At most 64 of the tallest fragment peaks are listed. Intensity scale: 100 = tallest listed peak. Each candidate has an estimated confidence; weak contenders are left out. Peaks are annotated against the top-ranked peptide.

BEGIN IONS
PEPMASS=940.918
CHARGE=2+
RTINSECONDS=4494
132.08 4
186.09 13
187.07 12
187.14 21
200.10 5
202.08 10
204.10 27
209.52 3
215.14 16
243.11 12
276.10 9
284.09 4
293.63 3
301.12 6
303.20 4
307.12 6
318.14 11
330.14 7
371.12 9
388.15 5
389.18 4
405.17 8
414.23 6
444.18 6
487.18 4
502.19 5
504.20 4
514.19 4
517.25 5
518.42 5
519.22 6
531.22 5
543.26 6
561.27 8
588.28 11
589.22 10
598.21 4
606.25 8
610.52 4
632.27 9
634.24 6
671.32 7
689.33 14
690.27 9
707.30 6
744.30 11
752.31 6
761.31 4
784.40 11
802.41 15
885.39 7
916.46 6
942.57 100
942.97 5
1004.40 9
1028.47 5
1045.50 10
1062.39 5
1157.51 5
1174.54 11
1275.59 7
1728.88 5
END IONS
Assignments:
  204.10 y2
  318.14 y3
  405.17 y4
  519.22 y5
  606.25 y6
  707.30 y7
  215.14 b2
  414.23 b4
  561.27 b5
  689.33 b6
  802.41 b7
  916.46 b8
  1045.50 b9
  1174.54 b10
  1275.59 b11
  186.09 y2-18
  187.07 y2-17
  301.12 y3-17
  388.15 y4-17
  502.19 y5-17
  589.22 y6-17
  690.27 y7-17
  1062.39 y10-17
  543.26 b5-18
  671.32 b6-18
  784.40 b7-18
  1028.47 b9-17
  1157.51 b10-17
  187.14 a2
  200.10 internal AQ
  202.08 internal SN
  243.11 internal NQ
  276.10 internal QM(+15.99)
  330.14 internal SNQ
  389.18 internal M(+15.99)QL
  444.18 internal NSNQ
Sequence: TLAQM(+15.99)QLNEETSNSNQG
Reliability: confident, 99%
Modifications: oxidation on M5 | Molecular formula: C73H121N23O33S | Monoisotopic mass: 1879.8218 Da | Source protein: Acetyl-CoA carboxylase, isoform A (Acc, A1Z784) | Measured neutral mass: 1879.821 Da | Order not fixed by the main ion series: T1-L2, A3-Q4, Q16-G17

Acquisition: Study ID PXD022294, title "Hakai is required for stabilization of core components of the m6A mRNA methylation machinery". The sample was sourced from Drosophila melanogaster. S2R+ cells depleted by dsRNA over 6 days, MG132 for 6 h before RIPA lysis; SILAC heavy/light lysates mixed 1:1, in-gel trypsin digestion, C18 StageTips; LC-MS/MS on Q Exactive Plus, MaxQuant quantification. Conditions of this sample: strain: S2R+; material: cells; genotype: control knockdown (lacZ dsRNA). Enzymatic digestion was performed using trypsin. Setup: Q Exactive Plus, HCD.